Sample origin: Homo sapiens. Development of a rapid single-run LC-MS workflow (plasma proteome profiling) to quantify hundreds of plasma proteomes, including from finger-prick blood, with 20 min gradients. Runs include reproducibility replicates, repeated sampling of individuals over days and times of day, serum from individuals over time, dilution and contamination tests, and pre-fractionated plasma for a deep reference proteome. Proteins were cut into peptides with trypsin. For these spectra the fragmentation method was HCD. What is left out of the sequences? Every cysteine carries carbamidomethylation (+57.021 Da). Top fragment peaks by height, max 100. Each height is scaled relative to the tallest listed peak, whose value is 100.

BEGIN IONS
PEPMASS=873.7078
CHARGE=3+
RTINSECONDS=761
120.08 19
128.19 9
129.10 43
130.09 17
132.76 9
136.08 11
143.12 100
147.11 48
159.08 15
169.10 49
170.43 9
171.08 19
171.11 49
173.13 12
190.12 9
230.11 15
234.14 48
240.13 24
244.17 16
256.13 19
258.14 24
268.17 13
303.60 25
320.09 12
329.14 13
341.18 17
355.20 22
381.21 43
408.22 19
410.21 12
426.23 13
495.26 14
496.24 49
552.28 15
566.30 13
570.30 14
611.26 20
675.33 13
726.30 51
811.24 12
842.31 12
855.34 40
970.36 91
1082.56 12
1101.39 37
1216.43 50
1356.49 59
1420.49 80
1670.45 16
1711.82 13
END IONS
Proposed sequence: GISTSAASPAVGTVGM[Oxidation]DMDEDDDFSK
Match confidence: confident, 99%
Also possible: none found
Molecular formula: C106H167N27O46S2
Mass error: +0.6 ppm
Species: Homo sapiens
Identified fragments:
* 143.12 = a2
* 970.36 = y8
* 1420.49 = y12
* 1356.49 = y12-CH4SO
* 726.30 = y6
* 1216.43 = y10
* 496.24 = y4
* 169.10 = int PA
* 171.11 = b2
* 147.11 = y1
* 234.14 = y2
* 381.21 = y3
* 129.10 = y1-H2O
* 855.34 = y7
* 1101.39 = y9
* 258.14 = b3
* 240.13 = b3-H2O
* 355.20 = int SPAV
* 611.26 = y5
* 256.13 = int ASP
* 120.08 = imm F
* 341.18 = b4-H2O
* 130.09 = y1-NH3
* 159.08 = int SA
* 230.11 = int SAA
* 675.33 = b8
* 268.17 = int PAV
* 426.23 = int PAVGT
* 320.09 = int GM[Oxidation]D